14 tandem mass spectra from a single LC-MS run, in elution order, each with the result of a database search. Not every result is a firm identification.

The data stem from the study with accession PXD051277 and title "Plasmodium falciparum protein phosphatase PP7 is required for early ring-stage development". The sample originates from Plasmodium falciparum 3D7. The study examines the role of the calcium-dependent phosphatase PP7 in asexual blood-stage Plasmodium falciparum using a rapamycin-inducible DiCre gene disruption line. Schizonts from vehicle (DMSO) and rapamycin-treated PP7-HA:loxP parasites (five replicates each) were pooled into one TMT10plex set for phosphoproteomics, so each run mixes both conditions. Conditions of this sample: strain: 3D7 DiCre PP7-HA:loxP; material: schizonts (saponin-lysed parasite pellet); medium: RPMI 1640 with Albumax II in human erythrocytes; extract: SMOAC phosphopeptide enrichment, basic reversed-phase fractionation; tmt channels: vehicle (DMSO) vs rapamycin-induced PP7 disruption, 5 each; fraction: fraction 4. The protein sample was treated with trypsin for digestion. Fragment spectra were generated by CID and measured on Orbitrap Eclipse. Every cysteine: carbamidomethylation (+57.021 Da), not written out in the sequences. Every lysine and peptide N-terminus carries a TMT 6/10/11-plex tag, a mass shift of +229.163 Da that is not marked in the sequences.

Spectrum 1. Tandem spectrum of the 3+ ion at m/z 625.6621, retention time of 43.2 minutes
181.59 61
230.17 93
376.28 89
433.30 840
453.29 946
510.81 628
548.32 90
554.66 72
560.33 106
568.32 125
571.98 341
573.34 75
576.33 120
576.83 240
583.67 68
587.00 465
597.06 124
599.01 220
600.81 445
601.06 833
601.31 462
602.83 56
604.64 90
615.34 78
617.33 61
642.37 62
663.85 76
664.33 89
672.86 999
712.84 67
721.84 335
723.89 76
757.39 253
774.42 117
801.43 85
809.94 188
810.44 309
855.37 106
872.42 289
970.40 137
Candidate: TIES[+79.9663]DDKN[+0.9840]GK
P(correct): 90%
Runners-up: -
Precursor mass error: +0.1 ppm | Residues whose order the peaks leave open: T1-E3
Fragment matches:
230.17 tag ion
376.28 y1
433.30 y2
453.29 y4++
510.81 y5++
548.32 y3
568.32 y6++
573.34 b3
602.83 y7-H3PO4++
615.34 b7-H3PO4++
642.37 b4-H3PO4
664.33 b7++
672.86 b8-H3PO4++
712.84 b8-H2O++
721.84 b8++
723.89 y9-H3PO4++
757.39 b5-H3PO4
855.37 b5
872.42 b6-H3PO4
970.40 b6

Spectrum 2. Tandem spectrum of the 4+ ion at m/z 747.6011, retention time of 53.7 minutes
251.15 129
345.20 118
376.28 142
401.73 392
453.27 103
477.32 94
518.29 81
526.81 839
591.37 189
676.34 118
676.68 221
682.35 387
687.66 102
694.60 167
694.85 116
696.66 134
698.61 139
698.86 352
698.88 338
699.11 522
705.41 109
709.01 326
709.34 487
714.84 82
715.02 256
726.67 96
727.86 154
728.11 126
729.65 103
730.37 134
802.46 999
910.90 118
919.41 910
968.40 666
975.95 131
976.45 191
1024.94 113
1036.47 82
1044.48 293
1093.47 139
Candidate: N[+0.9840]NNFHYARNS[+79.9663]YEDIHPNNTK
P(correct): 40%
Runners-up: NNNFHYARN[+0.9840]S[+79.9663]YEDIHPNNTK (15%); NNN[+0.9840]FHYARNS[+79.9663]YEDIHPNNTK (10%); NN[+0.9840]NFHYARNS[+79.9663]YEDIHPNNTK (10%)
Fragment matches (top candidate):
251.15 internal-IH
345.20 b1
376.28 y1
401.73 y5++
477.32 y2
518.29 y7-NH3++
526.81 y7++
591.37 y3
705.41 y4
730.37 y10++
802.46 y5
919.41 b13-H3PO4++
968.40 b13++
975.95 b14-H3PO4++
976.45 b14-H3PO4++ iso1
1024.94 b14++
1044.48 b15-H3PO4++
1093.47 b15++

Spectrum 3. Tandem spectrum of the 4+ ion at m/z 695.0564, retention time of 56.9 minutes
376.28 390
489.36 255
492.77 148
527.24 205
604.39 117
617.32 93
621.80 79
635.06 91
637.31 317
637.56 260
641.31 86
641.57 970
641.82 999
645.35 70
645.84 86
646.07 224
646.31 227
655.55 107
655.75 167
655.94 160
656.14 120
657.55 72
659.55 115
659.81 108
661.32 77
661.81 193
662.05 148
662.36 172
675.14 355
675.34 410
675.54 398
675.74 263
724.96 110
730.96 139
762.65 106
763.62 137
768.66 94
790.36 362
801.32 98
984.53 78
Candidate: HMNS[+79.9663]CDKS[+79.9663]VTS[+79.9663]NNDIK
P(correct): 35%
Runners-up: HMNS[+79.9663]CDKS[+79.9663]VT[+79.9663]SNNDIK (15%)
Fragment matches (top candidate):
376.28 y1
489.36 y2
604.39 y3
763.62 b14+++
790.36 b9-H3PO4++
801.32 b15+++

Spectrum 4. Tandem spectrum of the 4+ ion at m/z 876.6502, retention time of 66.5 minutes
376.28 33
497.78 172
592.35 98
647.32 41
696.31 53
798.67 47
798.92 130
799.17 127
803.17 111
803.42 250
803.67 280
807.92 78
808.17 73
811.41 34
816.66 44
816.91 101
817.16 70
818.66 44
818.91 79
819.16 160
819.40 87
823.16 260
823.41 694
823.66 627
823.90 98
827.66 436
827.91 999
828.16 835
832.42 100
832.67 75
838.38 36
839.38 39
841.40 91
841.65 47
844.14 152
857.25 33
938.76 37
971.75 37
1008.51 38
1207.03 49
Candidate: EKYDS[+79.9663]DDSHKYTS[+79.9663]S[+79.9663]NNLSEK
P(correct): 10%
Runners-up: EKYDS[+79.9663]DDS[+79.9663]HKYTSS[+79.9663]NNLSEK (10%); EKYDS[+79.9663]DDS[+79.9663]HKYTS[+79.9663]SNNLSEK (10%); EKYDS[+79.9663]DDSHKYT[+79.9663]SS[+79.9663]NNLSEK (5%)
Fragment matches (top candidate):
376.28 y1
497.78 b4++
592.35 y3
647.32 b7-H3PO4++
696.31 b7++

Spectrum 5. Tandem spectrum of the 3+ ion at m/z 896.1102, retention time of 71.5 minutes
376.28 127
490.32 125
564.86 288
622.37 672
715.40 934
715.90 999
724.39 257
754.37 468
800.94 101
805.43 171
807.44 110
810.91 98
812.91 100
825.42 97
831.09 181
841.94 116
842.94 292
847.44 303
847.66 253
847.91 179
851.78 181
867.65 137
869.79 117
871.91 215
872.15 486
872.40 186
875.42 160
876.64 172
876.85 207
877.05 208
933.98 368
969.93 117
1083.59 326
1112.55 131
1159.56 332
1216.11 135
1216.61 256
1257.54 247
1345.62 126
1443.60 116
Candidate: EALIKN[+0.9840]DADGNNS[+79.9663]GEENK
P(correct): 65%
Runners-up: -
Fragment matches:
376.28 y1
490.32 y2
564.86 b6++
622.37 b7++
715.40 b9++
715.90 b9++ iso1
800.94 b11++
805.43 y5
1159.56 y9-H3PO4
1257.54 y9
1345.62 y11-H3PO4
1443.60 y11

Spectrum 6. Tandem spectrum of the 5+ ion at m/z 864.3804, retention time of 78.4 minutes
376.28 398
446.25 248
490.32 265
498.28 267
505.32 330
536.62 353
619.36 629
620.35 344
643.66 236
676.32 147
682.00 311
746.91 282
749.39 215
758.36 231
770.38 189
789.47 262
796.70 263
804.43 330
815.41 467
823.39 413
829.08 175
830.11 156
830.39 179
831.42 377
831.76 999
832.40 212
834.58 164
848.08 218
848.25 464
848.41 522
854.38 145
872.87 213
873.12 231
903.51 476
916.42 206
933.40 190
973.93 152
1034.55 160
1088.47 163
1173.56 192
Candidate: RNIYDEKDDS[+79.9663]HDDNDDGDNMENHMNGIENK as its M+1 isotope
P(correct): 90%
Runners-up: -
Residues whose order the peaks leave open: R1-D5, E6-D8, S10-D12, N14-D15, G17-D18, N19-H23, G26-I27
Fragment matches:
376.28 y1
446.25 b5++
490.32 y2
498.28 b8+++
536.62 b9+++
619.36 y3
676.32 b12+++
746.91 b8++
789.47 y5
804.43 b9++
830.39 y12++
903.51 y6
916.42 y14++
973.93 y15++
1034.55 y7
1088.47 y17++

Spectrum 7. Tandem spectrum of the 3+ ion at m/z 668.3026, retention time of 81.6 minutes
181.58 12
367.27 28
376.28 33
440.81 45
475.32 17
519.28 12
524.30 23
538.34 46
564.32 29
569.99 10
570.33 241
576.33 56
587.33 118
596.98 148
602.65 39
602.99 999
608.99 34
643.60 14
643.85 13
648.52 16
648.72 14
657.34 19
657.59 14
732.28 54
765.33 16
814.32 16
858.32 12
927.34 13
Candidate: GYS[+79.9663]DGS[+79.9663]S[+79.9663]FKK
P(correct): 90%
Runners-up: -
Precursor mass error: -0.0 ppm | Residues whose order the peaks leave open: G1-D4, G5-S6
Fragment matches:
367.27 y2++
376.28 y1
440.81 y3++
475.32 y4-H3PO4++
519.28 b3-H3PO4
524.30 y4++
587.33 y6-H3PO4++
732.28 b4
765.33 b9-H3PO4++
814.32 b9++
858.32 b6-H3PO4

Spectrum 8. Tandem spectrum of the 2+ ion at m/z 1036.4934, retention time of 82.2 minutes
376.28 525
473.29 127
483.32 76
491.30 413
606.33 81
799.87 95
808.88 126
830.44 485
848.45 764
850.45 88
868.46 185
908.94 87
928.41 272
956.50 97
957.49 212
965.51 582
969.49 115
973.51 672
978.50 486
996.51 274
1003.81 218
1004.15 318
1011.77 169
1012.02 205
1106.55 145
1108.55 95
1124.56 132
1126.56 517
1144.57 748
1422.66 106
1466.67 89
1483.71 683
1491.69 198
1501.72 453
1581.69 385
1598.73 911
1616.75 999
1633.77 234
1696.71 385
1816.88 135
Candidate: PRS[+79.9663]YDFEYVDDK
P(correct): 99%
Runners-up: -
Precursor mass error: +0.8 ppm | Residues whose order the peaks leave open: P1-R2, Y4-D5, F6-E7, Y8-V9
Fragment matches:
376.28 y1
473.29 y2-H2O
483.32 b2
491.30 y2
606.33 y3
799.87 b11-H3PO4++
830.44 b5-H3PO4
850.45 y5-H2O
868.46 y5
928.41 b5
1106.55 b7-H3PO4
1126.56 y7-H2O
1144.57 y7
1422.66 y9
1466.67 b9
1483.71 b10-H3PO4
1491.69 y10-H3PO4
1581.69 b10
1598.73 b11-H3PO4
1696.71 b11

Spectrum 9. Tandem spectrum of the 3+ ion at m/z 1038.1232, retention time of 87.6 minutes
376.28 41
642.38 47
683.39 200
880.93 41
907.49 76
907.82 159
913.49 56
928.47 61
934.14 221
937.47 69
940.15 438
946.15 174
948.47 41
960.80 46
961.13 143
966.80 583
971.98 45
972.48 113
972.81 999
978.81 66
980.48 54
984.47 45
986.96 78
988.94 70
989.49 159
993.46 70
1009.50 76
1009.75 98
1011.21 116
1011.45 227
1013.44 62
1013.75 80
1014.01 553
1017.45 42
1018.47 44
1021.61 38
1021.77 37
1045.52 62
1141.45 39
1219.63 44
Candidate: NNALHKNDS[+79.9663]NNLS[+79.9663]FSS[+79.9663]S[+79.9663]QK
P(correct): 35%
Runners-up: NNALHKNDS[+79.9663]NNLS[+79.9663]FS[+79.9663]S[+79.9663]SQK (25%); NNALHKNDS[+79.9663]NNLS[+79.9663]FS[+79.9663]SS[+79.9663]QK (25%)
Fragment matches (top candidate):
376.28 y1
642.38 b4
683.39 b8++
880.93 b11++
928.47 b12-H2O++
937.47 b12++
971.98 b13-H3PO4++
1045.52 b14-H3PO4++
1141.45 y7-H3PO4

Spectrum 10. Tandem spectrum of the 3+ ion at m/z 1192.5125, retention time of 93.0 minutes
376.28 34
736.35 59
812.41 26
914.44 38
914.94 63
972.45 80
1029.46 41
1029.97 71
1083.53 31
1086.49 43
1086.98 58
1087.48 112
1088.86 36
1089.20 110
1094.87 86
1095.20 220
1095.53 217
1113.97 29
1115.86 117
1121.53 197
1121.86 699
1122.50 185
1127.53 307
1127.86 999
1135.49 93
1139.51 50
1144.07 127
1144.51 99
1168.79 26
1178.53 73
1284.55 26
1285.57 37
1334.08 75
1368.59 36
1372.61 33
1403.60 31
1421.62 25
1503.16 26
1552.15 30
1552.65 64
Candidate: NNYDYNNNKNDDDDS[+79.9663]INVS[+79.9663]S[+79.9663]SLK
P(correct): 35%
Runners-up: NNYDYNNNKNDDDDS[+79.9663]INVS[+79.9663]SS[+79.9663]LK (25%); NNYDYNNNKNDDDDS[+79.9663]INVSS[+79.9663]S[+79.9663]LK (25%)
Fragment matches (top candidate):
376.28 y1
736.35 b4
812.41 y5-H3PO4
914.44 b11++
914.94 b11++ iso1
1029.46 b13++
1029.97 b13++ iso1
1086.98 b14++
1087.48 b14++ iso1

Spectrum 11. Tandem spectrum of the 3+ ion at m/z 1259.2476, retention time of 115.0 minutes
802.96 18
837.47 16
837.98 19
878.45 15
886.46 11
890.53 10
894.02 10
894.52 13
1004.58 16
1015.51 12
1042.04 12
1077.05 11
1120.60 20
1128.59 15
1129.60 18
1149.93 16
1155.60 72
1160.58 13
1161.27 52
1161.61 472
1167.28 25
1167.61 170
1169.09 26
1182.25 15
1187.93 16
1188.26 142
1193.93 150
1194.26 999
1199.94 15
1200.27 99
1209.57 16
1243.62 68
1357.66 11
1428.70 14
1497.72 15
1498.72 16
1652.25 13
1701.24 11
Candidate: IENYEHIDNAS[+79.9663]S[+79.9663]EIS[+79.9663]NKENCLIQK
P(correct): 90%
Runners-up: -
Precursor mass error: -0.3 ppm | Residues whose order the peaks leave open: I1-E5, S11-I14, N16-E18, C20-K24
Fragment matches:
802.96 y9++
837.47 y10-H3PO4++
837.98 y10-H3PO4++ iso1
878.45 b5
886.46 y10++
890.53 y5
894.02 y11-H3PO4++
894.52 y11-H3PO4++ iso1
1004.58 y6
1015.51 b6
1042.04 y13-H3PO4++
1128.59 b7
1129.60 b7 iso1
1243.62 b8
1357.66 b9
1428.70 b10
1497.72 b11-H3PO4
1498.72 b11-H3PO4 iso1

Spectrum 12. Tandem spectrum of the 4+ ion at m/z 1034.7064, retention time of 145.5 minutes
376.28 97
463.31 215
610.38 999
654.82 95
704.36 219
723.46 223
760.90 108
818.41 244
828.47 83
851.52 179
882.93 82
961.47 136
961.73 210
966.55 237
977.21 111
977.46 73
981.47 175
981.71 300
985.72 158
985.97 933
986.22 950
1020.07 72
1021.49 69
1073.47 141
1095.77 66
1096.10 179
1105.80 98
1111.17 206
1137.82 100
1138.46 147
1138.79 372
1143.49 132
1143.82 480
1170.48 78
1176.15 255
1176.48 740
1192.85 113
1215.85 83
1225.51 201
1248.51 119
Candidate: ELNLEHDNNVLDEYNS[+79.9663]RNS[+79.9663]S[+79.9663]DEIDQIFSK
P(correct): 70%
Runners-up: -
Fragment matches:
376.28 y1
463.31 y2
610.38 y3
654.82 b9++
704.36 b10++
723.46 y4
760.90 b11++
818.41 b12++
828.47 b5
851.52 y5
882.93 b13++
966.55 y6
1021.49 b15++
1095.77 b24+++
1096.10 b24+++ iso1
1138.46 b25+++
1138.79 b25+++ iso1
1176.15 b26+++
1176.48 b26+++ iso1

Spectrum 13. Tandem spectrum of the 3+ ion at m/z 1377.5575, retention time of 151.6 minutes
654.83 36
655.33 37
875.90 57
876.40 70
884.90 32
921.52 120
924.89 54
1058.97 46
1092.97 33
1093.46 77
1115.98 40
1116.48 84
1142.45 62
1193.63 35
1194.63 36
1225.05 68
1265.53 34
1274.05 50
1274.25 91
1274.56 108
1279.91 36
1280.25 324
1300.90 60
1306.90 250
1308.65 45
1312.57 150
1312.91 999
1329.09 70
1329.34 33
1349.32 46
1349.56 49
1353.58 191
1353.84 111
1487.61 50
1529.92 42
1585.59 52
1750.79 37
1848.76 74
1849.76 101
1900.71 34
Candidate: NFLNFRGDDS[+79.9663]EEDGPIDNSNPDS[+79.9663]S[+79.9663]EEEEFK
P(correct): 55%
Runners-up: -
Fragment matches:
654.83 b9++
655.33 b9++ iso1
875.90 b13-H3PO4++
876.40 b13-H3PO4++ iso1
924.89 b13++
1092.97 y17-H3PO4++
1093.46 y17-H3PO4++ iso1
1115.98 b17++
1116.48 b17++ iso1
1193.63 b8
1194.63 b8 iso1
1308.65 b9
1487.61 y10-H3PO4
1585.59 y10
1750.79 b13-H3PO4
1848.76 b13
1849.76 b13 iso1
1900.71 y13

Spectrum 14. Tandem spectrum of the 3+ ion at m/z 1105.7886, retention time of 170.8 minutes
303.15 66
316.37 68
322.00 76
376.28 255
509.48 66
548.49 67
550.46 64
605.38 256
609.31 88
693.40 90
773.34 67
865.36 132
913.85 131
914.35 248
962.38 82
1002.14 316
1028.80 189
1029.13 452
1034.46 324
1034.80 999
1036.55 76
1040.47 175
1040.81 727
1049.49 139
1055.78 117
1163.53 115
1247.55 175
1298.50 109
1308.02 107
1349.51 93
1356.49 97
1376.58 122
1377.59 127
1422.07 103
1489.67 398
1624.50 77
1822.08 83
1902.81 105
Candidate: ESYFFNDDEISDT[+79.9663]S[+79.9663]LNS[+79.9663]NYTQK
P(correct): 25%
Runners-up: ESYFFNDDEIS[+79.9663]DTS[+79.9663]LNS[+79.9663]NYTQK (20%); ESYFFNDDEISDT[+79.9663]S[+79.9663]LNSNY[+79.9663]TQK (15%); ESYFFNDDEIS[+79.9663]DTS[+79.9663]LNSNY[+79.9663]TQK (10%)
Fragment matches (top candidate):
376.28 y1
605.38 y3
609.31 b3
913.85 y12++
914.35 y12++ iso1
1049.49 y6
1163.53 y7
1247.55 b8
1376.58 b9
1377.59 b9 iso1
1489.67 b10